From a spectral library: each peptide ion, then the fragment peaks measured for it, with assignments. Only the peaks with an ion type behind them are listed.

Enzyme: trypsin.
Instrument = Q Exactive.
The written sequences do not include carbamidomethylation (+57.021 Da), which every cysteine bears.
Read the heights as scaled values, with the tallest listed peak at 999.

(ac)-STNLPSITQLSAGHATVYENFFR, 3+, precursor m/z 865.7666
198.088 [363] [int. SAG-18]
213.088 [474] [b2-18]
216.098 [454] [int. SAG]
231.098 [73] [b2]
280.166 [81] [int. LPS-18]
298.176 [74] [int. LPS]
327.130 [643] [b3-18]
343.197 [173] [int. ITQ]
345.141 [999] [b3]
430.230 [92] [a4]
458.224 [376] [b4]
527.283 [68] [int. PSITQ]
640.368 [108] [int. PSITQL]
875.404 [109] [y6]
1075.523 [111] [y8]
1146.559 [221] [y9]
1283.616 [111] [y10]
1340.641 [124] [y11]
1411.675 [115] [y12]
1498.709 [327] [y13]
1499.706 [329] [y13 iso1]
1611.795 [91] [y14]
Match confidence: 0.99